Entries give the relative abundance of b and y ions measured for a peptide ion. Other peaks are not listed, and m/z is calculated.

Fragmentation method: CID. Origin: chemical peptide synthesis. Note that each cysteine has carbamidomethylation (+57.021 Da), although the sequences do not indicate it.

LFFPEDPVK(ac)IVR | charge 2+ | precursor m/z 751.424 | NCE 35
621.35=100 <y10++>, 1094.62=91 <y9>, 547.81=70 <y9++>,
408.23=13 <b3>, 261.16=12 <b2>, 868.53=9 <y7>,
656.45=6 <y5>, 1241.69=6 <y10>, 387.27=4 <y3>,
1228.66=4 <b10>, 557.38=3 <y4>, 634.32=3 <b5>,
694.88=3 <y11++>, 997.57=3 <y8>, 1115.58=3 <b9>,
1327.73=3 <b11>, 274.19=2 <y2>, 945.47=2 <b8>,
558.29=1 <b9++>, 614.83=1 <b10++>

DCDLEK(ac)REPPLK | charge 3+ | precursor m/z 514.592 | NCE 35
633.86=100 <y10++>, 576.34=16 <y9++>, 455.28=12 <y7++>,
276.06=8 <b2>, 454.30=5 <y4>, 391.09=4 <b3>,
370.23=3 <y6++>, 519.80=2 <y8++>, 544.74=2 <b8++>,
713.87=2 <y11++>, 504.18=1 <b4>, 641.79=1 <b10++>,
698.33=1 <b11++>

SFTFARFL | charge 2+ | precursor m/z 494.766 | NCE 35
754.42=100 <y6>, 653.38=42 <y5>, 235.11=35 <b2>,
506.31=29 <y4>, 336.16=23 <b3>, 377.72=22 <y6++>,
710.36=19 <b6>, 857.43=18 <b7>, 435.27=15 <y3>,
279.17=13 <y2>, 429.22=8 <b7++>, 451.25=8 <y7++>,
483.22=7 <b4>, 554.26=5 <b5>, 253.66=1 <y4++>,
327.19=1 <y5++>, 355.68=1 <b6++>

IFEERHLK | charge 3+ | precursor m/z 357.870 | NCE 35
479.76=100 <y7++>, 406.22=27 <y6++>, 406.71=13 <b6++>,
341.70=8 <y5++>, 261.16=5 <b2>, 397.26=4 <y3>,
463.25=2 <b7++>, 147.11=1 <y1>, 390.20=1 <b3>

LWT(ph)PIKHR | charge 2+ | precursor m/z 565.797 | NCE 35
650.41=100 <y5>, 481.18=43 <b3>, 312.18=31 <y2>,
300.17=23 <b2>, 509.26=20 <y7++>, 440.27=18 <y3>,
416.22=17 <y6++>, 175.12=12 <y1>, 831.42=12 <y6>,
691.32=9 <b5>, 325.71=8 <y5++>, 819.42=8 <b6>,
553.36=5 <y4>, 410.21=4 <b6++>, 478.74=2 <b7++>,
578.24=2 <b4>, 956.48=2 <b7>, 277.18=1 <y4++>